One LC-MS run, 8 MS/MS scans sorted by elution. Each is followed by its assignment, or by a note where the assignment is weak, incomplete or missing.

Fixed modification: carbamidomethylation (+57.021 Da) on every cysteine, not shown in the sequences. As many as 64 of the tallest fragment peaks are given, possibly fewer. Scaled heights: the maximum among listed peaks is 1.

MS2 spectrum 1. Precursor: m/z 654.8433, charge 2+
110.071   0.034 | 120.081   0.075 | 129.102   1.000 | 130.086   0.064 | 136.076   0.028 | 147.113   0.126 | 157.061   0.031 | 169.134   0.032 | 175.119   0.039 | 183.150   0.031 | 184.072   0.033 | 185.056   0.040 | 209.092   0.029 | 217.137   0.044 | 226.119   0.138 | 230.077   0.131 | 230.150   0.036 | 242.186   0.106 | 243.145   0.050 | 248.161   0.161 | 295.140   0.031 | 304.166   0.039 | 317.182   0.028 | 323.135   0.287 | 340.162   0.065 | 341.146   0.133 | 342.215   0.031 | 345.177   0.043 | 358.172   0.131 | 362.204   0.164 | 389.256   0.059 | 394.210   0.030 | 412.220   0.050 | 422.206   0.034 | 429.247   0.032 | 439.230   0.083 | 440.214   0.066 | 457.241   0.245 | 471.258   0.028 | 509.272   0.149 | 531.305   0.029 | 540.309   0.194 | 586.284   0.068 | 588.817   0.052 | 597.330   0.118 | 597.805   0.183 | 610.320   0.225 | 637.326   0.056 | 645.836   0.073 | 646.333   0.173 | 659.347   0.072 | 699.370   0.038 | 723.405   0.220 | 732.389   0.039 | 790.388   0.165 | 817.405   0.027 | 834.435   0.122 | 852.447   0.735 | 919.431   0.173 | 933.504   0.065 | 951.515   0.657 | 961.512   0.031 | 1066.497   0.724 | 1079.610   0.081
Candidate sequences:
* N(deam)NKVELTFNTK | 0.95
PTMs: deamidation on N1; Bonds covered: 10 of 10; Source protein: Membrane protein insertase YidC (yidC, A0A2D3L8E2); Species: Prevotella intermedia; Residues whose order the peaks leave open: none
Fragment assignments: 147.11 (y1), 248.16 (y2), 362.20 (y3), 509.27 (y4), 610.32 (y5), 723.41 (y6), 852.45 (y7), 951.52 (y8), 1079.61 (y9), 540.31 (y9 2+), 597.33 (y10 2+), 230.08 (b2), 358.17 (b3), 457.24 (b4), 586.28 (b5), 699.37 (b6), 129.10 (y1-H2O), 130.09 (y1-NH3), 230.15 (y2-H2O), 345.18 (y3-NH3), 834.44 (y7-H2O), 933.50 (y8-H2O), 531.31 (y9-H2O 2+), 588.82 (y10-NH3 2+), 340.16 (b3-H2O), 341.15 (b3-NH3), 439.23 (b4-H2O), 440.21 (b4-NH3), 429.25 (a4), 645.84 (precursor-H2O 2+), 646.33 (precursor-NH3 2+), 243.15 (int NK), 342.22 (int NKV), 471.26 (int NKVE), 120.08 (immonium F)

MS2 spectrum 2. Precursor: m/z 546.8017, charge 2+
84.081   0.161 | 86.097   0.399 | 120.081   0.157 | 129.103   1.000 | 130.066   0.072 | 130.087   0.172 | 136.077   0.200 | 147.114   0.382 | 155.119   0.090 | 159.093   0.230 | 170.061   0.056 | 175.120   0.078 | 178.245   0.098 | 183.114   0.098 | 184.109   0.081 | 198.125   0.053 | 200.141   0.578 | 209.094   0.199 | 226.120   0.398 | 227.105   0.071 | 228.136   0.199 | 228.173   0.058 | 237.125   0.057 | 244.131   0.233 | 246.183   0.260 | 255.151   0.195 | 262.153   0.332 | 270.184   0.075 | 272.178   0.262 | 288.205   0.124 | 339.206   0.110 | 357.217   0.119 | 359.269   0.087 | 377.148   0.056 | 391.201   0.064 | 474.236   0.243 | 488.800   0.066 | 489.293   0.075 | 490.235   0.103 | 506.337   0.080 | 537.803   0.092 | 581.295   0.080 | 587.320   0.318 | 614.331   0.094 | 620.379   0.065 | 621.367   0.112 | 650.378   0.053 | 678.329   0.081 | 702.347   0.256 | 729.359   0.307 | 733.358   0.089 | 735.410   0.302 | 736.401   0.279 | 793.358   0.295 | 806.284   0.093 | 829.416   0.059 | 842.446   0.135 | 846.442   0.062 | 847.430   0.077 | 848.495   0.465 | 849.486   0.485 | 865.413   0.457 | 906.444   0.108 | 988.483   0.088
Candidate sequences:
* DKLDN(deam)FIVK | 0.85
* DKLDNFIVK with an M+1 precursor | 0.10
The extra dalton could be deamidation or an isotope peak.
PTMs: deamidation on N5; Bonds covered: 8 of 8; Residues whose order the peaks leave open: none
Fragment assignments (top candidate): 147.11 (y1), 246.18 (y2), 359.27 (y3), 506.34 (y4), 621.37 (y5), 736.40 (y6), 849.49 (y7), 489.29 (y8 2+), 244.13 (b2), 357.22 (b3), 847.43 (b7), 129.10 (y1-H2O), 130.09 (y1-NH3), 228.17 (y2-H2O), 226.12 (b2-H2O), 227.11 (b2-NH3), 339.21 (b3-H2O), 829.42 (b7-H2O), 537.80 (precursor-H2O 2+), 84.08 (immonium K-NH3), 86.10 (immonium L/I), 120.08 (immonium F)

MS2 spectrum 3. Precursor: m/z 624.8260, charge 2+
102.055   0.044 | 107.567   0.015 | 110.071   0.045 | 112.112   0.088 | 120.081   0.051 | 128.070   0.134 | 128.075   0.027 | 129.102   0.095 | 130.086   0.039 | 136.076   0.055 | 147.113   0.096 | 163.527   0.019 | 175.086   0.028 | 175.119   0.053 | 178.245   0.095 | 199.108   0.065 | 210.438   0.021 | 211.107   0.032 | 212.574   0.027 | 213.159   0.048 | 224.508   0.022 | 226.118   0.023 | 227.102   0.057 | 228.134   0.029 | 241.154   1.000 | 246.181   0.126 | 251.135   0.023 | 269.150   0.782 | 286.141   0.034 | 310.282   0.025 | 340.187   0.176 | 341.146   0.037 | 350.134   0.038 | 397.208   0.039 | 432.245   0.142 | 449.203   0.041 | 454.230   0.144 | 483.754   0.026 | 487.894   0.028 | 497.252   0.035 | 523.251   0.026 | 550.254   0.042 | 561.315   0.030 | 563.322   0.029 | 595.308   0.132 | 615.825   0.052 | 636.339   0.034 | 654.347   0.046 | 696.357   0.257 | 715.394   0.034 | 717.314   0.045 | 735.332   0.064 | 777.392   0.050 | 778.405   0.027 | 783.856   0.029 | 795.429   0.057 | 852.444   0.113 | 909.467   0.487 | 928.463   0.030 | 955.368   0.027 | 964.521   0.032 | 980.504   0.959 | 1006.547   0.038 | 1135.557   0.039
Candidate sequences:
* (+26)-LEAGGVTYGEVK | 0.80
Fragment assignments: 147.11 (y1), 246.18 (y2), 432.25 (y4), 595.31 (y5), 696.36 (y6), 795.43 (y7), 852.44 (y8), 909.47 (y9), 980.50 (y10), 269.15 (b2), 340.19 (b3), 397.21 (b4), 454.23 (b5), 654.35 (b7), 129.10 (y1-H2O), 130.09 (y1-NH3), 778.41 (y7-NH3), 636.34 (b7-H2O), 112.11 (a1), 241.15 (a2), 615.83 (precursor-H2O 2+), 286.14 (int GEV), 350.13 (int YGE), 449.20 (int YGEV), 102.06 (immonium E), 136.08 (immonium Y)

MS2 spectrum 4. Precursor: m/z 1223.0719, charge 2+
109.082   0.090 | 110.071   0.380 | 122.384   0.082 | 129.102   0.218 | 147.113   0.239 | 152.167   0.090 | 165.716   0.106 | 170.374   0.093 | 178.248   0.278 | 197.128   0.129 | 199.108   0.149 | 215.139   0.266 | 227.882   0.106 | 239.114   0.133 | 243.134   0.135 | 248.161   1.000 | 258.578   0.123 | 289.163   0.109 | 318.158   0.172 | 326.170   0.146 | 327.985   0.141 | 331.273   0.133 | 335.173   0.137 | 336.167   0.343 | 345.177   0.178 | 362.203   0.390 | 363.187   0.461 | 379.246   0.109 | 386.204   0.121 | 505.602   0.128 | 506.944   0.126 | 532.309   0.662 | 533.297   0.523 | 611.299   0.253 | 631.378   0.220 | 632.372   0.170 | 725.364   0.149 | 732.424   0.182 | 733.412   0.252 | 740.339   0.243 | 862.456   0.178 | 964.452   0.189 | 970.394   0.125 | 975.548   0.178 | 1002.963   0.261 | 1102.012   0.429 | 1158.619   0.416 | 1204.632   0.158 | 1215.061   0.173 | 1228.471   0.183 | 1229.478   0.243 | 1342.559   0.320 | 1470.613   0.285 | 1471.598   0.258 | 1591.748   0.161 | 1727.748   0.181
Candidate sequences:
* EIPTHFQEDDEEIETVGIN(deam)TK | 0.90
PTMs: deamidation on N19; Bonds covered: 11 of 20; Residues whose order the peaks leave open: E1-I2, P3-T4, H5-F6, Q7-E12, G17-I18
Fragment assignments: 147.11 (y1), 248.16 (y2), 363.19 (y3), 533.30 (y5), 632.37 (y6), 733.41 (y7), 862.46 (y8), 975.55 (y9), 1002.96 (y17 2+), 1102.01 (y19 2+), 243.13 (b2), 725.36 (b6), 1470.61 (b12), 129.10 (y1-H2O), 345.18 (y3-H2O), 964.45 (b8-H2O), 215.14 (a2), 199.11 (int PT), 239.11 (int TH), 318.16 (int PTH-H2O), 336.17 (int PTH), 611.30 (int PTHFQ), 740.34 (int PTHFQE), 110.07 (immonium H)

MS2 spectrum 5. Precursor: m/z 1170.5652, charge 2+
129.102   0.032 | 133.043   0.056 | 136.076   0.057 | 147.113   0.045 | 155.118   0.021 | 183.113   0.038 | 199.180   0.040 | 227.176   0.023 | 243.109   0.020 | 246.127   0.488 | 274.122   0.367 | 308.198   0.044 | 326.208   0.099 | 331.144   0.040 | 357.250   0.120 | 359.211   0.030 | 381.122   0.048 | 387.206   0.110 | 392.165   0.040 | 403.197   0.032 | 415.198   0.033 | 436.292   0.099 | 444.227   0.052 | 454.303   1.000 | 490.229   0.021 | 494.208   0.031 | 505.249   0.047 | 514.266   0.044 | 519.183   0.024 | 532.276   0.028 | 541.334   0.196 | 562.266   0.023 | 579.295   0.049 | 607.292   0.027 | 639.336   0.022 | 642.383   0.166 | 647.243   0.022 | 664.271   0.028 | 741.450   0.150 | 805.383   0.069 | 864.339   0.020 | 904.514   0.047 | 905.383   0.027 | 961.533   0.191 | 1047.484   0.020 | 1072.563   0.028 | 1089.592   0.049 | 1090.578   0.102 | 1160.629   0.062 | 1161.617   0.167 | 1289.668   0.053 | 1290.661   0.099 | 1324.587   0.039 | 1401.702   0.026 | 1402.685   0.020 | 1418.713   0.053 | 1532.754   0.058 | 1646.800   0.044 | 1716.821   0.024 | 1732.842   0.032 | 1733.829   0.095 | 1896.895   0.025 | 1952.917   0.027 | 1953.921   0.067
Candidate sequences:
* CLIGYSNNQEAQ(deam)GYVTSPPLK | 0.85
* CLIGYSNNQ(deam)EAQGYVTSPPLK | 0.10
The peaks do not settle the modification site.
PTMs: deamidation on Q12; Bonds covered: 18 of 20; Residues whose order the peaks leave open: C1-L2, P19-L20
Fragment assignments (top candidate): 147.11 (y1), 357.25 (y3), 454.30 (y4), 541.33 (y5), 642.38 (y6), 741.45 (y7), 904.51 (y8), 961.53 (y9), 1090.58 (y10), 1161.62 (y11), 1290.66 (y12), 1418.71 (y13), 1532.75 (y14), 1646.80 (y15), 1733.83 (y16), 1896.90 (y17), 1953.92 (y18), 274.12 (b2), 387.21 (b3), 444.23 (b4), 607.29 (b5), 129.10 (y1-H2O), 436.29 (y4-H2O), 1072.56 (y10-H2O), 1401.70 (y13-NH3), 1716.82 (y16-NH3), 905.38 (b8-NH3), 133.04 (a1), 246.13 (a2), 359.21 (a3), 579.30 (a5), 199.18 (int LI-CO), 227.18 (int LI), 243.11 (int NQ), 308.20 (int PPL), 136.08 (immonium Y)

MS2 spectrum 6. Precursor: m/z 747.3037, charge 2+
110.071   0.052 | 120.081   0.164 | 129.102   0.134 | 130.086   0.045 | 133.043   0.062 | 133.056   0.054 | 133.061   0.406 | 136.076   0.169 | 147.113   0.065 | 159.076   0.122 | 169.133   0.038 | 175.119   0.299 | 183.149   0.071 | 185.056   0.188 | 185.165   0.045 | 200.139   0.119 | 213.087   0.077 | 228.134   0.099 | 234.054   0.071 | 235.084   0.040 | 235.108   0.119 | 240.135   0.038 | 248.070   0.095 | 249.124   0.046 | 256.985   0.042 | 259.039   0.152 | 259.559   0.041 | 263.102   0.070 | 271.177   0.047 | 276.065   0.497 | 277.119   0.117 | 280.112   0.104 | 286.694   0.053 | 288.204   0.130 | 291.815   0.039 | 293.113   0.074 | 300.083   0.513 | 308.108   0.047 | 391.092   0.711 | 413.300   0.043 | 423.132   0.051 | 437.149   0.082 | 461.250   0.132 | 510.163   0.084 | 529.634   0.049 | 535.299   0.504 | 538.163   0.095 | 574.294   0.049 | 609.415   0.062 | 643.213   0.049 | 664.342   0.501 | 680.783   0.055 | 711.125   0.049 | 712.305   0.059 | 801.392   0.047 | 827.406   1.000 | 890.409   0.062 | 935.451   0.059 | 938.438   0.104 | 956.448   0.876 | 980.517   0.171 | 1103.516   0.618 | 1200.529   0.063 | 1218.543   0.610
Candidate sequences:
* DCDFEYEGW(kyn)IR | 0.90
PTMs: oxidation to kynurenine on W9; Bonds covered: 8 of 10; Residues whose order the peaks leave open: D1-C2, G8-W9
Fragment assignments: 175.12 (y1), 288.20 (y2), 535.30 (y4), 664.34 (y5), 827.41 (y6), 956.45 (y7), 1103.52 (y8), 1218.54 (y9), 276.07 (b2), 391.09 (b3), 538.16 (b4), 271.18 (y2-NH3), 461.25 (y3-NH3), 938.44 (y7-H2O), 1200.53 (y9-H2O), 680.78 (y10-H2O 2+), 248.07 (a2), 510.16 (a4), 235.11 (int DF-CO), 249.12 (int FE-CO), 263.10 (int DF), 277.12 (int FE), 293.11 (int EY), 423.13 (int CDF), 120.08 (immonium F), 133.04 (immonium C(cam)), 136.08 (immonium Y)

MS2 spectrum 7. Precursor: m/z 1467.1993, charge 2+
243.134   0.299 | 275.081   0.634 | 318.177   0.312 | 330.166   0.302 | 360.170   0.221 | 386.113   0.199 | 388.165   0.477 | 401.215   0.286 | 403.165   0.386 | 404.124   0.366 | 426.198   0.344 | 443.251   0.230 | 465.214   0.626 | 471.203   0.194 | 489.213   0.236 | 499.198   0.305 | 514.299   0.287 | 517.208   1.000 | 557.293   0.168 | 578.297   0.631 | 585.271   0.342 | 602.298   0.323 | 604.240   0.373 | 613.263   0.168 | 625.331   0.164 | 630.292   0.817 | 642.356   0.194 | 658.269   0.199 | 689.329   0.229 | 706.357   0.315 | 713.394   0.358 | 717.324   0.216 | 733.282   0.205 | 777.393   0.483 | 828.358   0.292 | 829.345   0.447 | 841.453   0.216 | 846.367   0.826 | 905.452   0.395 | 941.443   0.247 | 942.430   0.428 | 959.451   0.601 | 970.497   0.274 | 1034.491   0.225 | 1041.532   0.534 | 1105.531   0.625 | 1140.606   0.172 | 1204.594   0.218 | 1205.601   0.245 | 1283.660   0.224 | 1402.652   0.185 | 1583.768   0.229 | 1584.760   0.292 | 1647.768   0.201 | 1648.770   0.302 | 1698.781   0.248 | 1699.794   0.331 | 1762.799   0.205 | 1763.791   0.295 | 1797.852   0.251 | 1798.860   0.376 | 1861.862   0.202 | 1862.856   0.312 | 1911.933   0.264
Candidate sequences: none found

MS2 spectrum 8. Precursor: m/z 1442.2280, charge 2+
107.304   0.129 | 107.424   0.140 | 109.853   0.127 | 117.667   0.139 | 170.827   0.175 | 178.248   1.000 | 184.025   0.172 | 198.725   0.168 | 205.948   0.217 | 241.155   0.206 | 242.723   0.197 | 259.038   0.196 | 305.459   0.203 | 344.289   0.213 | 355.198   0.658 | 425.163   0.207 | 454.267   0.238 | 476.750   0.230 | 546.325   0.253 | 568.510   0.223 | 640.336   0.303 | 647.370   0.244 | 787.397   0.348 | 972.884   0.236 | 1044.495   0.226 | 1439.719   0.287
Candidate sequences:
* (+26)-TLNVEGFQELSSLAAM(ox)FNELTSVNVK | 0.40
Fragment assignments: 546.33 (y5), 647.37 (y6), 1439.72 (y13), 241.16 (b2), 355.20 (b3), 454.27 (b4), 640.34 (b6), 787.40 (b7), 1044.50 (b9)

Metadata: The sample derives from Prevotella intermedia ATCC 25611 = DSM 20706. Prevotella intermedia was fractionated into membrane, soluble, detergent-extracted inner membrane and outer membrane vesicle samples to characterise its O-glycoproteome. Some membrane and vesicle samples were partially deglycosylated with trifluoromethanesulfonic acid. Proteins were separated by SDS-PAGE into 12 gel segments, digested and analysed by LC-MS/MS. Experimental condition: strain: ATCC 25611. Proteins were digested with trypsin. Mass spectrometer used: Orbitrap Fusion Lumos.